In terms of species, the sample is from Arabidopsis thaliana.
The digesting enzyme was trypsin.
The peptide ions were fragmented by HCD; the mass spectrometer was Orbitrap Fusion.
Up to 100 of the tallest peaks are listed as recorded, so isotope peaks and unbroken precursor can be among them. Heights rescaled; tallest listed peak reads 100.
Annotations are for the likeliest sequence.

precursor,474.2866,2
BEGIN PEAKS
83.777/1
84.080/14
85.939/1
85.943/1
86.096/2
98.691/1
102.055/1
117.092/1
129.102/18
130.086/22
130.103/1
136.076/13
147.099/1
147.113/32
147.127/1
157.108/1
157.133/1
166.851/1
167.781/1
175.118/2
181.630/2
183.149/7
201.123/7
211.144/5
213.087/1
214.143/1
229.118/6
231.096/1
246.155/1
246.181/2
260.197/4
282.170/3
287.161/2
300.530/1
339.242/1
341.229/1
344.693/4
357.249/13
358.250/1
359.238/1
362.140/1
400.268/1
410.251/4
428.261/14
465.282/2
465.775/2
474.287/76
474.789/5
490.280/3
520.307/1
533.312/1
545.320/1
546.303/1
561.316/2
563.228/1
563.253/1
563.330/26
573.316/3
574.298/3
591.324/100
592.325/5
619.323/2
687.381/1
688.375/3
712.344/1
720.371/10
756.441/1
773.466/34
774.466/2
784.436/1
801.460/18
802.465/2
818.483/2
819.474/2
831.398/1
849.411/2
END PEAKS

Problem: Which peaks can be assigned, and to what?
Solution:
y1+ +K 147.11
y2+ +L 260.20
y3+ +P 357.25
y4+ +Y 520.31
b3+ +RAL 341.23
b4+ +S 428.26
b5+ +Y 591.32
b6+ +P 688.38
b6++ 344.69
b7+ +L 801.46
y1-H2O+ 129.10
y1-NH3+ 130.09
b4-H2O+ 410.25
b5-H2O+ 573.32
b5-NH3+ 574.30
b5-H2O++ 287.16
b7-NH3+ 784.44
a4+ 400.27
a5+ 563.33
a7+ 773.47
parent-H2O++ 465.28
parent-NH3++ 465.78
parent++ 474.29
internal-PL-CO 183.15
internal-LS 201.12
internal-PL 211.14
imm K-NH3 84.08
imm L/I 86.10
imm Y 136.08
y3+ isotope 358.25
parent++ isotope 474.79
b5+ isotope 592.33
a7+ isotope 774.47
b7+ isotope 802.47

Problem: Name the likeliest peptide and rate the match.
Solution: {"RALSYPLK": "99%"}

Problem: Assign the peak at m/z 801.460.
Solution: m/z 801.460 corresponds to b7+, i.e. the first 7 residues (RALSYPL), charge 1+.

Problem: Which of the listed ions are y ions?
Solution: y1, y2, y3 and y4.

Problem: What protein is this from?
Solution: Chaperonin 60 subunit beta 1, chloroplastic (CPN60B1, P21240), residues 501 to 508; number of other genes with the same peptide: 3.

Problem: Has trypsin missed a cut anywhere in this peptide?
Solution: Missed sites: 1, after R1.